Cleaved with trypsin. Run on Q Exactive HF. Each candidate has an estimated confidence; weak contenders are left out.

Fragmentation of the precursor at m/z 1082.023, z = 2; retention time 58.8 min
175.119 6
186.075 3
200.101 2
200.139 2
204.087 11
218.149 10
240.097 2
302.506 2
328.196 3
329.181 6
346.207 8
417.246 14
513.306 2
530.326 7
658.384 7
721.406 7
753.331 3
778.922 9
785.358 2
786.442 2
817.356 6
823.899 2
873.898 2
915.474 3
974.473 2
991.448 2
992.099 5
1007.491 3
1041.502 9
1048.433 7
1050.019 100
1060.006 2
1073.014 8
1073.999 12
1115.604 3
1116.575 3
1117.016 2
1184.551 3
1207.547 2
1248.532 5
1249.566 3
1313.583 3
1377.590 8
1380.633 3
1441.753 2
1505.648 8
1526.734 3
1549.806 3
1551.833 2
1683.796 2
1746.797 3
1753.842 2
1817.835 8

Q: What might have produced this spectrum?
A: TNM(+15.99)EDDRVASLEQQLAQAK
Posterior probability: 99%

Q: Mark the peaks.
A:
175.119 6 ?
186.075 3 ?
200.101 2 int. AQ
200.139 2 y2-H2O
204.087 11 ?
218.149 10 y2
240.097 2 ?
302.506 2 ?
328.196 3 y3-H2O
329.181 6 y3-NH3
346.207 8 y3
417.246 14 y4
513.306 2 y5-NH3
530.326 7 y5
658.384 7 y6
721.406 7 y13++
753.331 3 b13++
778.922 9 y14++
785.358 2 ?
786.442 2 y7
817.356 6 b14++
823.899 2 ?
873.898 2 b15++
915.474 3 y8
974.473 2 y17++
991.448 2 ?
992.099 5 ?
1007.491 3 ?
1041.502 9 ?
1048.433 7 b9
1050.019 100 parent-CH4SO++
1060.006 2 ?
1073.014 8 parent-H2O++
1073.999 12 ?
1115.604 3 y10
1116.575 3 ?
1117.016 2 ?
1184.551 3 b11-CH4SO
1207.547 2 ?
1248.532 5 b11
1249.566 3 ?
1313.583 3 b12-CH4SO
1377.590 8 b12
1380.633 3 ?
1441.753 2 ?
1505.648 8 b13
1526.734 3 ?
1549.806 3 ?
1551.833 2 ?
1683.796 2 ?
1746.797 3 b15
1753.842 2 ?
1817.835 8 b16

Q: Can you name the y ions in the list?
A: y2, y3, y4, y5, y6, y7, y8, y10, y13, y14 and y17.

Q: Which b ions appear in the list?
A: b9, b11, b12, b13, b14, b15 and b16.

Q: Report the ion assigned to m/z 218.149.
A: Peak m/z 218.149 -> y2: the last 2 residues (AK), charge 1+.

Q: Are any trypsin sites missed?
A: 1 (after R7).